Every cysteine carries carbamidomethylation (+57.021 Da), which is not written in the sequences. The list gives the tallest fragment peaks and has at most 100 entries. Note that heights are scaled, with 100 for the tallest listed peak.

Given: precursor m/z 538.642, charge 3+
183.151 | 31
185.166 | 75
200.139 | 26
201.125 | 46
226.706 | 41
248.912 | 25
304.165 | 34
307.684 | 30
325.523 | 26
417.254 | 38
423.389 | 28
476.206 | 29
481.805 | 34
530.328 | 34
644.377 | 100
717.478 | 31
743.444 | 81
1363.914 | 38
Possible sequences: {"IVTSDLEIVNILER": "fairly high, 90%"}
Molecular formula: C71H124N18O24; Explained intensity: 55%; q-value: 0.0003; Protein's organism: Homo sapiens; Order taken from the database: I1-I8, E13-R14
Ion assignments:
304.17 y2
417.25 y3
530.33 y4
644.38 y5
743.44 y6
185.17 a2
201.13 internal-VT

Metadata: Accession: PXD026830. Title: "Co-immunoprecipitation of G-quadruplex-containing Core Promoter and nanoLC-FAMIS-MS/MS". Biological source: Homo sapiens. The sample: strain: HEK293T; material: nuclear extract; extract: pull-down with biotinylated G4-containing core promoter DNA; treatment: TMPyP4; dose: 20 µM. The proteins were cleaved with trypsin. MS instrument: Orbitrap Exploris 480 | fragmentation: HCD.